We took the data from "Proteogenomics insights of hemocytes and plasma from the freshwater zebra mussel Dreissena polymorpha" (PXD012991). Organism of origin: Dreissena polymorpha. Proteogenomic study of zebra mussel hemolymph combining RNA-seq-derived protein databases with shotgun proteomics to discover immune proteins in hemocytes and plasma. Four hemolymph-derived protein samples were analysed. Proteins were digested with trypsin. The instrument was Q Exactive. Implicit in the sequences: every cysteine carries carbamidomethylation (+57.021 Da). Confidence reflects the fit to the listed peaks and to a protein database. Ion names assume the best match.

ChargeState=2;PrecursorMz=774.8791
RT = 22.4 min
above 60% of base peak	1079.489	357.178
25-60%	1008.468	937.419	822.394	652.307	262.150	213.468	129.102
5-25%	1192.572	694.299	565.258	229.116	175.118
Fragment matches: y10 (1079.489); b3 (357.178); y9 (1008.468); y7 (822.394); y8 (937.419); y2 (262.150); y12-17^2 (652.307); y11 (1192.572); y5 (565.258); y1 (175.118); b2 (229.116); y6 (694.299)
Plausible peptides:
  LDQLAADKESSESR: 0.99
PTMs: none; Molecular formula: C62H105N19O27; Mass error: +0.6 ppm; Share of listed intensity explained: 84%; Bond coverage: 10 of 13